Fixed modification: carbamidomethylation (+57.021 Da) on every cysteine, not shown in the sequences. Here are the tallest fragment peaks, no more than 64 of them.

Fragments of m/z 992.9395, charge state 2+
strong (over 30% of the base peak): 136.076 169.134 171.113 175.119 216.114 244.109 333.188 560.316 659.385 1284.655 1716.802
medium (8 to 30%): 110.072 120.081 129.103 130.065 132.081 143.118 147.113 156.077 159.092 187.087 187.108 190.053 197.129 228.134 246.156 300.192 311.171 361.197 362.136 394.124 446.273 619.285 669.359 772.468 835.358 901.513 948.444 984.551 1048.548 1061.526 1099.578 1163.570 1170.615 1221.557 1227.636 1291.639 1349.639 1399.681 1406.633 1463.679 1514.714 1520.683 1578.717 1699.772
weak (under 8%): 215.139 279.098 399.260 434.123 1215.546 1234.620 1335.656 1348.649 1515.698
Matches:
1. GWYDN[Deamidated]GGADM[Oxidation]EIVNISAR	95%
Modified residues: deamidation on N5 and oxidation on M10
Precursor error: +0.6 ppm
Matched intensity: 59%
Cleavages seen: 16 of 17
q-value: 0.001
Order taken from the database: G1-W2
Labelled peaks:
- 175.119: y1
- 246.156: y2
- 333.188: y3
- 446.273: y4
- 560.316: y5
- 659.385: y6
- 772.468: y7
- 901.513: y8
- 1048.548: y9
- 1163.570: y10
- 1234.620: y11
- 1291.639: y12
- 1348.649: y13
- 1463.679: y14
- 1578.717: y15
- 244.109: b2
- 984.551: y9-CH4SO
- 1099.578: y10-CH4SO
- 1170.615: y11-CH4SO
- 1227.636: y12-CH4SO
- 1284.655: y13-CH4SO
- 1399.681: y14-CH4SO
- 1514.714: y15-CH4SO
- 216.114: a2
- 228.134: NI internal
- 279.098: YD internal
- 394.124: YDN[Deamidated] internal
- 136.076: Y immonium
- 159.092: W immonium

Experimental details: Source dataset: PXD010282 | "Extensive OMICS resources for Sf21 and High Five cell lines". The study's record names Spodoptera frugiperda and Trichoplusia ni. Sample details: strain: Sf21; material: cells; extract: tryptic peptides, high pH reversed-phase prefractionated; method: MaxQuant Andromeda peak list, HCD FTMS. Enzyme used for proteolysis: trypsin. Where isotope peaks gave a fragment's charge, it was converted to its singly charged m/z.